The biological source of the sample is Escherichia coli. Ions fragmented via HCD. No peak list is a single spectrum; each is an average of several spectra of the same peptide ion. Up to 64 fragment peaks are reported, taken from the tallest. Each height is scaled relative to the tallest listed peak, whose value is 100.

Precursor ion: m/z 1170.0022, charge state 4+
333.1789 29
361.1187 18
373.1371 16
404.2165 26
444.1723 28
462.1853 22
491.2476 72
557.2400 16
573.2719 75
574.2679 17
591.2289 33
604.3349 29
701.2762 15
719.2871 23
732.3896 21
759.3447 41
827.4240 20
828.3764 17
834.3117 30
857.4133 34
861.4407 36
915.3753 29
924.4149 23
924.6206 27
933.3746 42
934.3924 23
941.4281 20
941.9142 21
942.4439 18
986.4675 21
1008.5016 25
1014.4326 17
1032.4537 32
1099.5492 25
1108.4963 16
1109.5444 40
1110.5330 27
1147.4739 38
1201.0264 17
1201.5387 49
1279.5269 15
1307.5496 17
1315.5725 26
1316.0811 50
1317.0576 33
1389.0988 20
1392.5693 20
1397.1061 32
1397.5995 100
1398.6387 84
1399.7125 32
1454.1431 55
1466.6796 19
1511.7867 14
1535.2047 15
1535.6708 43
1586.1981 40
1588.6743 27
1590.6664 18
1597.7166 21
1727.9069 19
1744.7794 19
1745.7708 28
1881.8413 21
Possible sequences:
#1 STDSAEGADVVDMN[Deamidated]LTYLYN[Deamidated]DGEFWHFMNNETFEQLSADAK - high, 95%
PTMs: deamidation on N14 and deamidation on N20; Calculated mass: 4675.9796 Da; Bond coverage: 25 of 40; Species: Escherichia coli; Order not fixed by the main ion series: S1-A5, G7-A8, M13-L15, N20-D21, G22-W25, N29-E31, D39-K41
Peak assignments: 333.1789 [y3], 373.1371 [b4-H2O], 404.2165 [y4], 444.1723 [b5-H2O], 462.1853 [b5], 491.2476 [y5], 591.2289 [b6], 604.3349 [y6], 701.2762 [b8-H2O], 719.2871 [b8], 732.3896 [y7], 834.3117 [b9], 861.4407 [y8], 915.3753 [b10-H2O], 933.3746 [b10], 934.3924 [b10 isotope], 941.4281 [y16²⁺], 941.9142 [y16²⁺ isotope], 1008.5016 [y9], 1014.4326 [b11-H2O], 1032.4537 [b11], 1109.5444 [y10], 1110.5330 [y10 isotope], 1147.4739 [b12], 1201.0264 [y20²⁺], 1307.5496 [y22-NH3²⁺], 1316.0811 [y22²⁺], 1389.0988 [y23-NH3²⁺], 1397.5995 [y23²⁺], 1454.1431 [y24²⁺], 1466.6796 [y13], 1535.6708 [y25²⁺], 1586.1981 [y26²⁺], 1590.6664 [b16-NH3], 1597.7166 [y14], 1744.7794 [y15], 1745.7708 [y15 isotope], 1881.8413 [y16]